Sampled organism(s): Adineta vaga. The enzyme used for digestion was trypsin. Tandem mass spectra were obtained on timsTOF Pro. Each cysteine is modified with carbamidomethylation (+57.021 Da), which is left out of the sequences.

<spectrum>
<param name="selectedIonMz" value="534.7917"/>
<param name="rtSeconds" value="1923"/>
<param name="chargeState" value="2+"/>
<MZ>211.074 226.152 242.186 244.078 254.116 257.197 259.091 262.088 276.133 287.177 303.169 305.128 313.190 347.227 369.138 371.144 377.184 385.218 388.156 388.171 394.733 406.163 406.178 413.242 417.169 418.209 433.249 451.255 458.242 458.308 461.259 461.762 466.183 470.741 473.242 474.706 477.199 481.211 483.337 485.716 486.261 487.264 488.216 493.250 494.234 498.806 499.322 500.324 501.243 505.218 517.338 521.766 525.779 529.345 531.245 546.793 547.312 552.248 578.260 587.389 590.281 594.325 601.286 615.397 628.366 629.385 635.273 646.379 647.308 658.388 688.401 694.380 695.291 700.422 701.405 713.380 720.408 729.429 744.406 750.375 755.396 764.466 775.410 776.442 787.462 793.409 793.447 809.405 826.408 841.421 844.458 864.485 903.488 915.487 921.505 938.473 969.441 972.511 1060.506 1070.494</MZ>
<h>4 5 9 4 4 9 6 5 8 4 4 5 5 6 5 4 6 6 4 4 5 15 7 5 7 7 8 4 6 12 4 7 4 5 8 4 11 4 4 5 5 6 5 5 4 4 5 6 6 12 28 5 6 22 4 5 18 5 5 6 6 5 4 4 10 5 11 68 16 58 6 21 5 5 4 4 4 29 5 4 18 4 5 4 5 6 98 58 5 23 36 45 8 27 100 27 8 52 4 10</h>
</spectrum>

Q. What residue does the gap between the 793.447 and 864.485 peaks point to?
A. Gap: 71.038 | Match: alanine (A) | Residue mass: 71.037

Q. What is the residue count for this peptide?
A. 9 amino acid residues.

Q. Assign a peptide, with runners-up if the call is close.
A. FGAFEELKK
Match probability: 0.99

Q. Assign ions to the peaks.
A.
921.505 y8
793.447 y6
646.379 y5
864.485 y7
517.338 y4
406.163 int FEE
477.199 int AFEE
628.366 y5-H2O
257.197 y2-H2O
276.133 b3
903.488 y8-H2O
525.779 p-H2O^2
552.248 b5
499.322 y4-H2O
461.259 y8^2
Probable co-eluting peptide: KPSFIFDGR (2+), giving b3 313.190, y4 494.234, b6 720.408, y7 841.421, y8 938.473